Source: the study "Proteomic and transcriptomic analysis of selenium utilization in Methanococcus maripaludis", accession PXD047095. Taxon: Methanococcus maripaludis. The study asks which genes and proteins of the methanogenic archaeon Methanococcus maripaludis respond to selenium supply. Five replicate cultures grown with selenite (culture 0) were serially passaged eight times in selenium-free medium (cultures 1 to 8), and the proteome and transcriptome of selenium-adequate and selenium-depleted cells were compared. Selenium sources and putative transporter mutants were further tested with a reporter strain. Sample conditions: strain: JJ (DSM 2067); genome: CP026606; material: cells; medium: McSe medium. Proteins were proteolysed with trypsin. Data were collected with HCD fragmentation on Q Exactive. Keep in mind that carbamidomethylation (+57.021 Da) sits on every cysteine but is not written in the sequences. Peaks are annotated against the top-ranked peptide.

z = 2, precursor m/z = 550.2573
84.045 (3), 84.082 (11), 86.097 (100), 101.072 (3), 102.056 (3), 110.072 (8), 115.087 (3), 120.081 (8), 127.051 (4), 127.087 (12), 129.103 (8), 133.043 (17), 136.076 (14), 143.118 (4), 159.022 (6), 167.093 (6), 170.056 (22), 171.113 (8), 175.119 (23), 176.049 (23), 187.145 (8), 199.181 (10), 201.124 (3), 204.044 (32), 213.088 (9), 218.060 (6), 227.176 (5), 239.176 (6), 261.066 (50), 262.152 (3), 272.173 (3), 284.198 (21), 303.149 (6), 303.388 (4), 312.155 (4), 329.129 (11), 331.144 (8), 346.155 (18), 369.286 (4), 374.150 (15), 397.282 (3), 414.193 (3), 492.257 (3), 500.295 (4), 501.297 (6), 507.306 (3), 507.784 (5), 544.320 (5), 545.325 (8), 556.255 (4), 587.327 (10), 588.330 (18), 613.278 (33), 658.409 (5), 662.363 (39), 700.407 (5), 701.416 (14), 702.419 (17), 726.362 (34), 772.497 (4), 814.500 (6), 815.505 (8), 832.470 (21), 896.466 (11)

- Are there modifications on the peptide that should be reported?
  Yes, carbamylation on the N-terminus and oxidation on M7.

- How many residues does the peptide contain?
  9 residues long.

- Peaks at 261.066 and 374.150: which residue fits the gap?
  The distance between the peaks is 113.084, which fits the residue mass of leucine or isoleucine (L/I), 113.084.

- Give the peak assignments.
  175.119: y1 | 262.152: y2 | 556.255: y4 | 613.278: y5 | 726.362: y6 | 896.466: y8 | 204.044: b1 | 261.066: b2 | 374.150: b3 | 492.257: y4-CH4SO | 662.363: y6-CH4SO | 832.470: y8-CH4SO | 176.049: a1 | 346.155: a3 | 143.118: int(GI-CO) | 171.113: int(GI) | 199.181: int(II-CO) | 227.176: int(II) | 284.198: int(GII) | 86.097: imm(L/I) | 120.081: imm(F) | 133.043: imm(C(cam))

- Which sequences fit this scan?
  (+43.01)-CGIIGFM(+15.99)SR
ID confidence: 0.90